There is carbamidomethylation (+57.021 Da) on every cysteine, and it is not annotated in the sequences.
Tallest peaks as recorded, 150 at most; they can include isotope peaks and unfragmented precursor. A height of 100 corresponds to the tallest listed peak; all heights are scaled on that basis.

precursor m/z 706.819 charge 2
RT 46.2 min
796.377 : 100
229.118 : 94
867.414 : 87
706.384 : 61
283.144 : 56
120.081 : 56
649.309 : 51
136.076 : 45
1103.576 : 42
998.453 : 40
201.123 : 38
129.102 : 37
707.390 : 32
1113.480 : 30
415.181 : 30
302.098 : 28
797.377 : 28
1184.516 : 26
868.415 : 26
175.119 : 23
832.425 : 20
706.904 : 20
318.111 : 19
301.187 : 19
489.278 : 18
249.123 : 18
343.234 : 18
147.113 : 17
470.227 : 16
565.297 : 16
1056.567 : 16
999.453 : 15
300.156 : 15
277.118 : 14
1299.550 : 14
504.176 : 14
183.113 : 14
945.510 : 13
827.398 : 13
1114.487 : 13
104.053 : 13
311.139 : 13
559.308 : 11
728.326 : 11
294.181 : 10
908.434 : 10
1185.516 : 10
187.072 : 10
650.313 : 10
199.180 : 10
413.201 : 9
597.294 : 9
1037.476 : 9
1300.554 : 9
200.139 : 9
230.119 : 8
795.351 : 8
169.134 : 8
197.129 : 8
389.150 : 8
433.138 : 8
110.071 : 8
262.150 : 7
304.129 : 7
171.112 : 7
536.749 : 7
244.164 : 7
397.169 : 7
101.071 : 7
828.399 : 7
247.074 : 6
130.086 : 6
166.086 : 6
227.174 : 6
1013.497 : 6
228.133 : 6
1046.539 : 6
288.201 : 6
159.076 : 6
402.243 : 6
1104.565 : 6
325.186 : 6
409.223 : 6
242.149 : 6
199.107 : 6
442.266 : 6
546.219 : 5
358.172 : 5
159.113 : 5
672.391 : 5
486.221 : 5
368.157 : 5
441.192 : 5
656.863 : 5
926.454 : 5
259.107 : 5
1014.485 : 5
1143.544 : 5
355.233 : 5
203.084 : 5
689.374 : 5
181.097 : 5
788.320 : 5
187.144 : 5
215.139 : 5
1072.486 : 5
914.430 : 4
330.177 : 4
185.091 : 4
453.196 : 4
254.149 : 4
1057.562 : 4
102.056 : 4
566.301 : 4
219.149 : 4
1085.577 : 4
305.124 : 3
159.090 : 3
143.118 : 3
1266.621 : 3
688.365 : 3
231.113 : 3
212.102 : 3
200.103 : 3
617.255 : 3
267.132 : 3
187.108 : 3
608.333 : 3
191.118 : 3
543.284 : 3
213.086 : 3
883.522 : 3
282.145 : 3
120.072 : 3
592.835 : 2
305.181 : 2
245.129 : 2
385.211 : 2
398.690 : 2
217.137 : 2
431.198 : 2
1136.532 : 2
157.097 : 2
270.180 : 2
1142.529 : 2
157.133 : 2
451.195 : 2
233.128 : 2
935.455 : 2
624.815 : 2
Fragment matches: 175.119 y1 +R | 288.201 y2 +L | 402.243 y3 +N | 489.278 y4 +S | 649.309 y5 +C | 796.377 y6 +F | 398.690 y6²⁺ | 867.414 y7 +A | 998.453 y8 +M | 1113.480 y9 +D | 1184.516 y10 +A | 1299.550 y11 +D | 229.118 b2 +LD | 300.156 b3 +A | 415.181 b4 +D | 546.219 b5 +M | 617.255 b6 +A | 282.145 b3-H2O | 397.169 b4-H2O | 201.123 a2 | 159.076 int(DA-CO) | 187.072 int(DA) | 200.139 int(NL-CO) | 203.084 int(MA) | 228.133 int(NL) | 247.074 int(DM) | 302.098 int(DAD) | 318.111 int(ADM) | 389.150 int(ADMA) | 433.138 int(DADM) | 104.053 imm M | 120.081 imm F | 230.119 b2 13C | 650.313 y5 13C | 797.377 y6 13C | 868.415 y7 13C | 999.453 y8 13C | 1114.487 y9 13C | 1185.516 y10 13C | 1300.554 y11 13C
Best match: LDADMAFCSNLR (confidence 99%)
Formula: C58H93N17O20S2
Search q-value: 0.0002
Protein: Fe2OG dioxygenase domain-containing protein (PSYICH_LOCUS13882, A0A9P0GJZ7)
Protein positions: 480-491
Species: Psylliodes chrysocephalus
Observed mass: 1411.623 Da
Apparently also in the isolation window: FYGTLCISEPVK (2+), giving 147.113 y1 | 311.139 b2 | 343.234 y3 | 559.308 y5 | 672.391 y6 | 832.425 y7 | 945.510 y8 | 1103.576 y10

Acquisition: The biological source of the sample is Psylliodes chrysocephalus. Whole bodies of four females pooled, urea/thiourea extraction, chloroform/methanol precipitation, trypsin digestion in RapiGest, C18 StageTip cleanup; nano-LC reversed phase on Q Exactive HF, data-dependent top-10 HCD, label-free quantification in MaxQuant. Enzymatic digestion was performed using trypsin. The technique used to fragment the peptides was HCD.